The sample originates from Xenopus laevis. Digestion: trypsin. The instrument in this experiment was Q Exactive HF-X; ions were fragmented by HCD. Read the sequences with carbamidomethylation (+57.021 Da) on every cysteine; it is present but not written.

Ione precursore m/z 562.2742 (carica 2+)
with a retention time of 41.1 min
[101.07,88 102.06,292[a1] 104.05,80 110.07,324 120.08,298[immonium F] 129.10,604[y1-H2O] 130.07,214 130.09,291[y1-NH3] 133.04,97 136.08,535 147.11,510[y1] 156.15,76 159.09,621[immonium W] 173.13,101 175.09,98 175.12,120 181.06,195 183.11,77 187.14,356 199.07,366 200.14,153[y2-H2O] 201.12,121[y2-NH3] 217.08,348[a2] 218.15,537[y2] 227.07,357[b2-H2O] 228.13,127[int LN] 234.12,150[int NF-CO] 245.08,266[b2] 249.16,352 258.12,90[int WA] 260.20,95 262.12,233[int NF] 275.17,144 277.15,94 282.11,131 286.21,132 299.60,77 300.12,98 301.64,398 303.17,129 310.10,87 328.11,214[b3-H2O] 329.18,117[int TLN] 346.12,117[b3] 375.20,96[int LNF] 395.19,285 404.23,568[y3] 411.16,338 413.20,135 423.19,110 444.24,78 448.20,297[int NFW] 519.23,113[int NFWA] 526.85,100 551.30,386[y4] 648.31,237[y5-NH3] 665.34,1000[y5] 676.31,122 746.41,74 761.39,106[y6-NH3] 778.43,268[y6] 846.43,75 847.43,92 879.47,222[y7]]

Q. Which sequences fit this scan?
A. EDTLNFWAK 99%

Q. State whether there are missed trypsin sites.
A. No, none.

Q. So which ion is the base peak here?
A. The peak at m/z 665.34 is assigned to y5, which represents the last 5 residues (NFWAK), charge 1+.

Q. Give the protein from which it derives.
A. Vitamin K-dependent protein C (proc.S, Q7SY86), residues 83 to 91; it is shared, with other genes numbering 1.